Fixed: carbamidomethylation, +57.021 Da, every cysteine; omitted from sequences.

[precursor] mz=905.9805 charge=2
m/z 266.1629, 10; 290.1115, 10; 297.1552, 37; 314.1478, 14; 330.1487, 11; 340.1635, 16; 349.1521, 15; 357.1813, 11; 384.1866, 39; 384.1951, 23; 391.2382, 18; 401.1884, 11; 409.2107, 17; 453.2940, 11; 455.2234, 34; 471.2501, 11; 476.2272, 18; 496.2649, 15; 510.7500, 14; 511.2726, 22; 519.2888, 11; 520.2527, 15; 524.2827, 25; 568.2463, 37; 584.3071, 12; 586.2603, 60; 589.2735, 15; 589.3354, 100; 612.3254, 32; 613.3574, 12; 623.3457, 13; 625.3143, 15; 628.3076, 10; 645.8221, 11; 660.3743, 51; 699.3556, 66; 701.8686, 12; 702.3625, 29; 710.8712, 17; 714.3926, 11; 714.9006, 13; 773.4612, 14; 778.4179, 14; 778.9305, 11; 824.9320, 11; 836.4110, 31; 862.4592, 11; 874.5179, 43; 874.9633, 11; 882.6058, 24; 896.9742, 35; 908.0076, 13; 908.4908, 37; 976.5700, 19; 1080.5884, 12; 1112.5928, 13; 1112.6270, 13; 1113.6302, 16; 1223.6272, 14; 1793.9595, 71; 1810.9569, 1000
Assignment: SPAGAAMLHTTIAPTMLK
Confidence in the match: almost certain
Other possibilities: none in contention
Mods: none
Molecular formula: C79H135N21O23S2
Theoretical neutral mass: 1809.9481 Da
Mass error: -0.9 ppm
Intensity explained: 74%
Bond coverage: 12 of 17
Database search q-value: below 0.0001
Species: Caulobacter vibrioides
Stretches of unproven order: P2-A3, G4-A5, P14-T15, M16-K18
Marked peaks:
internal PAGA 297.1552
internal PTM 330.1487
internal HTT 340.1635
b5 384.1866
y3 391.2382
internal APTM 401.1884
b6 455.2234
b11-H2O++ 510.7500
b7-H2O 568.2463
b7 586.2603
y5 589.3354
y11++ 613.3574
y6 660.3743
b8 699.3556
b15-H2O++ 701.8686
b15++ 710.8712
y13++ 714.3926
y13++ isotope 714.9006
y7 773.4612
y15++ 778.4179
b9 836.4110
y17++ 862.4592
y8 874.5179
prec-H2O++ 896.9742
y10 1112.6270
y10 isotope 1113.6302
prec 1810.9569

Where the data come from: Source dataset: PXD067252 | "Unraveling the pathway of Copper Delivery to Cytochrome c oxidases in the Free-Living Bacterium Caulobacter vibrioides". Sample source (organism): Caulobacter vibrioides NA1000. Recorded for this sample: strain: NA1000; material: whole cells. Proteolysis: trypsin. Recorded on timsTOF Pro.